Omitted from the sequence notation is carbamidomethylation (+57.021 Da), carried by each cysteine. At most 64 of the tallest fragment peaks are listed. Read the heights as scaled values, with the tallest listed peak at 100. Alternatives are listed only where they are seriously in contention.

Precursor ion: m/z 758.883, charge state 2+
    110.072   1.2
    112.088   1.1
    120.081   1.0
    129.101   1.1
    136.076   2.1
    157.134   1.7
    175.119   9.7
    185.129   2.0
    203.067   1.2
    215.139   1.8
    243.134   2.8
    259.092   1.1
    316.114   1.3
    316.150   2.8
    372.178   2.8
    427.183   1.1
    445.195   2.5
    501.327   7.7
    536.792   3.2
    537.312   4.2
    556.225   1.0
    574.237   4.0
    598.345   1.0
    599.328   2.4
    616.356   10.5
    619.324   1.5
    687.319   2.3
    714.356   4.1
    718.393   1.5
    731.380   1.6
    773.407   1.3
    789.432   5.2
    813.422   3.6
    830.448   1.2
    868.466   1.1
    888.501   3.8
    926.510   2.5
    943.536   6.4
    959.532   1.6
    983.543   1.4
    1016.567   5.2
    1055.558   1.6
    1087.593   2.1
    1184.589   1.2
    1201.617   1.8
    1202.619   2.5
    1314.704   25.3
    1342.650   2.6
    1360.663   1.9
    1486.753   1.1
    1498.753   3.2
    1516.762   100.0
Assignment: SDLEELVDDAVRR
Certainty: almost certain
Other possibilities: none
Share of listed intensity explained: 80%; Cleavages seen: 9 of 12; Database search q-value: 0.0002
Labelled peaks: precursor (1516.762) | y11 (1314.704) | y5 (616.356) | y1 (175.119) | y4 (501.327) | y8 (943.536) | y6-NH3 (714.356) | b5 (574.237) | y7-NH3 (813.422) | y9++ (536.792) | b3 (316.150) | LEE internal (372.178) | b12 (1342.650) | y10 iso1 (1202.619) | b4 (445.195) | y8-NH3 (926.510) | y5-NH3 (599.328) | b6 (687.319) | y10 (1201.617) | y6 (731.380) | y9-NH3 (1055.558) | b2 (203.067) | y7 (830.448) | y10-NH3 (1184.589) | b4-H2O (427.183) | R-NH3 immonium (112.088) | y5-H2O (598.345) | b5-H2O (556.225)

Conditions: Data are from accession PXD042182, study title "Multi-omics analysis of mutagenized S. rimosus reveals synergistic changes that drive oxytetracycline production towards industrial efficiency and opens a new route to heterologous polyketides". Sampled organism(s): Streptomyces rimosus subsp. rimosus. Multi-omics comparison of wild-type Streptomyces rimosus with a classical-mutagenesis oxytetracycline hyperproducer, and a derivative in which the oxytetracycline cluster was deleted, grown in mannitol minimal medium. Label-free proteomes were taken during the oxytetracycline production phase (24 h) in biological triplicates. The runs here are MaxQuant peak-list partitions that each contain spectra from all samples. Sample details: material: cells. Digest: trypsin. Instrument: Q Exactive HF. Where isotope peaks gave a fragment's charge, it was converted to its singly charged m/z.